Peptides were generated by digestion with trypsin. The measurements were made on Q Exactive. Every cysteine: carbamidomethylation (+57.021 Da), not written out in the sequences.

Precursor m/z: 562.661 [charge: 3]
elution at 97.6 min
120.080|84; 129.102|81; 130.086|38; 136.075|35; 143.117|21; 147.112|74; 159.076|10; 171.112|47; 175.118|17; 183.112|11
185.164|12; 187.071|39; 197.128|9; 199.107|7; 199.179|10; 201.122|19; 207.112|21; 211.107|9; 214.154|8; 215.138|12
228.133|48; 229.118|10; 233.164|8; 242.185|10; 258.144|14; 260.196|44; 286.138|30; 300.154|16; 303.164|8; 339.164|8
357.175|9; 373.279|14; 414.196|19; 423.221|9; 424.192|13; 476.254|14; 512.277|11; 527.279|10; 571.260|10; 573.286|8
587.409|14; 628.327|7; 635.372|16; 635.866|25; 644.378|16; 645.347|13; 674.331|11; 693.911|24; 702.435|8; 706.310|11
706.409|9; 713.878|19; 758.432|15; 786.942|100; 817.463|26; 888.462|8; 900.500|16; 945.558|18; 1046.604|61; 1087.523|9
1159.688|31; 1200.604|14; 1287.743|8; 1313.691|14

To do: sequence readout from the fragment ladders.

The precursor, m/z 562.661 with charge state 3+, has neutral mass 1684.961 Da.

y ladder as read from the C-terminus, with water plus a proton (19.018) as the base:
y1 147.112: +128.094 = K
y2 260.196: +113.084 = L/I
y3 373.279: +113.083 = L/I
y5 587.409: +214.130 = a mass that would fit L/I + T
y6 702.435: +115.026 = D
y7 817.463: +115.028 = D
y8 945.558: +128.095 = K
y9 1046.604: +101.046 = T
y10 1159.688: +113.084 = L/I
y11 1287.743: +128.055 = Q
From the final y ion to the whole peptide (MH+): 398.23 = a stretch of undetermined residues

b series, N-terminal residue first, counted from a proton (1.007):
b2 171.112: +170.105 = a mass that would fit A + V, or G + L/I
b3 300.154: +129.042 = E
b5 527.279: +227.125 = a mass that would fit A + R, or L/I + N, or Q + V
b? 1200.604: +673.325 = a stretch of undetermined residues
b? 1313.691: +113.087 = L/I
Taking water and the last b ion from MH+ leaves 354.27 = a stretch of undetermined residues

The complement of y 1287.743 lies 99.08 from b 300.154: V
The complement of y 587.409 lies 101.04 from b 1200.604: T

That gives <170.105>EVQLTKDDTLLLK; these steps do not settle the rest. Mass does not tell L from I, so L stands for either.

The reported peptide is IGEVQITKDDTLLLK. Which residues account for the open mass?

IG weighs 170.106, for the gap of 170.105.
The whole peptide comes to 1684.961 Da, against 1684.961 measured.

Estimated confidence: 0.99
Identified fragments: 129.102 (y1-H2O+), 130.086 (y1-NH3+), 143.117 (a2+), 147.112 (y1+), 159.076 (internal GE-CO), 171.112 (b2+), 187.071 (internal GE), 197.128 (internal IT-H2O), 201.122 (internal EV-CO), 211.107 (internal EV-H2O), 215.138 (internal IT), 228.133 (internal VQ), 229.118 (internal EV), 242.185 (y2-H2O+), 260.196 (y2+), 286.138 (internal GEV), 300.154 (b3+), 339.164 (internal EVQ-H2O), 357.175 (internal EVQ), 373.279 (y3+), 414.196 (internal GEVQ), 527.279 (b5+), 587.409 (y5+), 635.372 (y11-H2O++), 635.866 (y11-NH3++), 644.378 (y11++), 693.911 (y12++), 702.435 (y6+), 758.432 (y13++), 786.942 (y14++), 817.463 (y7+), 945.558 (y8+), 1046.604 (y9+), 1159.688 (y10+), 1200.604 (b11+), 1287.743 (y11+), 1313.691 (b12+)